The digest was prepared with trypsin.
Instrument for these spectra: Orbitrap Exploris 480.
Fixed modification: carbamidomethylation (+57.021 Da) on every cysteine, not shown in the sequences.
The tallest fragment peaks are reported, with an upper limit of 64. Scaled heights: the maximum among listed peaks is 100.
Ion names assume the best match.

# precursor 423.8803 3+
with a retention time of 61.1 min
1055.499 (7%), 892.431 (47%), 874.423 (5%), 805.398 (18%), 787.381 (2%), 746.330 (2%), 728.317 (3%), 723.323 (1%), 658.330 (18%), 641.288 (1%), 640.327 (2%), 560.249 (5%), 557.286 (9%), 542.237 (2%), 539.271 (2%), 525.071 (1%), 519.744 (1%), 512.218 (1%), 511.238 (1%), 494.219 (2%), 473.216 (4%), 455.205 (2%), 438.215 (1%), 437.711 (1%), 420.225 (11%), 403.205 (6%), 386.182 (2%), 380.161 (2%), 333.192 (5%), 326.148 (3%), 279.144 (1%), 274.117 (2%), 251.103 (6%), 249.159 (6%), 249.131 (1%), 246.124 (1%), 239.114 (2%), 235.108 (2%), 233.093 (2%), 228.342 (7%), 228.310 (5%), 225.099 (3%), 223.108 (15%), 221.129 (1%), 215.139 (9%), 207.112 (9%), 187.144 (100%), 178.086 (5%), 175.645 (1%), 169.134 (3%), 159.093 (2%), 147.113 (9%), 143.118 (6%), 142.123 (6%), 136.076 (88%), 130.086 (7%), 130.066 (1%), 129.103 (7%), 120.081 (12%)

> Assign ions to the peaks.
147.113 y1 +K, 333.192 y2 +W, 420.225 y3 +S, 557.286 y4 +H, 279.144 y4^2, 658.330 y5 +T, 805.398 y6 +F, 403.205 y6^2, 892.431 y7 +S, 1055.499 y8 +Y, 215.139 b2 +TL, 129.103 y1-18, 130.086 y1-17, 539.271 y4-18, 640.327 y5-18, 787.381 y6-18, 874.423 y7-18, 437.711 y7-18^2, 519.744 y8-17^2, 187.144 a2, 207.112 internal SF-28, 223.108 internal YS-28, 225.099 internal HS, 233.093 internal YS-18, 235.108 internal SF, 239.114 internal TH, 246.124 internal SW-28, 251.103 internal YS, 274.117 internal SW, 326.148 internal THS, 386.182 internal FTH, 473.216 internal SFTH, 120.081 Imm-F, 136.076 Imm-Y, 159.093 Imm-W, 438.215 y7-18^2 isotope

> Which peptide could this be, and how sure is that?
TLYSFTHSWK
Confidence: 0.99
Not ruled out: none found

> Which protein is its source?
Uncharacterized protein, YkwD family (NCTC10529_02061, A0AAX2J747), residues 73 to 82.

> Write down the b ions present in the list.
b2.

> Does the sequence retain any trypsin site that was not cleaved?
It has none.